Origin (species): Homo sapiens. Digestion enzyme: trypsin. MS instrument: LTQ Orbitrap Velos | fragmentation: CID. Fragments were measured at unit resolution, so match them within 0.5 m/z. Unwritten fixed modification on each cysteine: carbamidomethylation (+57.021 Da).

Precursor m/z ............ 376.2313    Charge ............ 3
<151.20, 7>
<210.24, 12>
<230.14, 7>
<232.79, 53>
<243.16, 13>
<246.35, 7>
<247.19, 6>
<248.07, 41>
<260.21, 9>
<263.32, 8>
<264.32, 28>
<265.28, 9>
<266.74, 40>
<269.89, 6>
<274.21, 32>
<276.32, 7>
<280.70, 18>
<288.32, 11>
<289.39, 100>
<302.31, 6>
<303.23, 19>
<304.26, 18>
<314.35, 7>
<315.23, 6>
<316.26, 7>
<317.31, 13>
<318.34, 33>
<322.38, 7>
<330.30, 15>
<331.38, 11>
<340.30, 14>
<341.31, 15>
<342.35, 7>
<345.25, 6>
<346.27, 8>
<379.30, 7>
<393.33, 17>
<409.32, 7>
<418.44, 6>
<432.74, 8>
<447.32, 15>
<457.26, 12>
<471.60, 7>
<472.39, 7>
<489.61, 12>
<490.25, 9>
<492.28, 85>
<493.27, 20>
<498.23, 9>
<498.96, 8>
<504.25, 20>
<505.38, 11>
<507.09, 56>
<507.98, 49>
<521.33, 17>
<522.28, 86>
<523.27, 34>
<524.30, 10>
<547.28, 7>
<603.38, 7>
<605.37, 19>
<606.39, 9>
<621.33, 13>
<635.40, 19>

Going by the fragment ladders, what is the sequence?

The precursor at m/z 376.2313, charge 3+, has a neutral mass of 1125.672 Da.

Reading the y ions from the C-terminus, with water plus a proton (19.018) as the start:
y(n) 151.20: +132.18 = a gap that this step does not resolve
y(n) 264.32: +113.12 = L/I
y(n) 393.33: +129.01 = E
y(n) 522.28: +128.95 = E
y(n) 635.40: +113.12 = L/I
Beyond the last y ion, up to the whole peptide (MH+): 491.28 = a gap that this step does not resolve

Here is the b series, read from the N-terminus and starting from a proton (1.007):
b(n) 379.30: +378.29 = a gap that this step does not resolve
b(n) 492.28: +112.98 = L/I
b(n) 605.37: +113.09 = L/I

Sequence with mass gaps: [378.29 Da]LLEEL[132.18 Da]. Mass does not tell L from I, so L stands for either.

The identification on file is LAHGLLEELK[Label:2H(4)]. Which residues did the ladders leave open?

378.29 Da is LAHG, whose residues add up to 378.202.
132.18 Da is K[Label:2H(4)], whose residues add up to 132.120.
Its calculated mass is 1125.670 Da, and the precursor gives 1125.672.

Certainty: 0.99
Peak labels: y1 151.20; y2 264.32; y3 393.33; y4 522.28; y5 635.40; y5^2 318.34; y9^2 507.09; b4 379.30; b5 492.28; b6 605.37; b6^2 303.23; y4-H2O 504.25; b5 isotope 493.27; y4 isotope 523.27; b6 isotope 606.39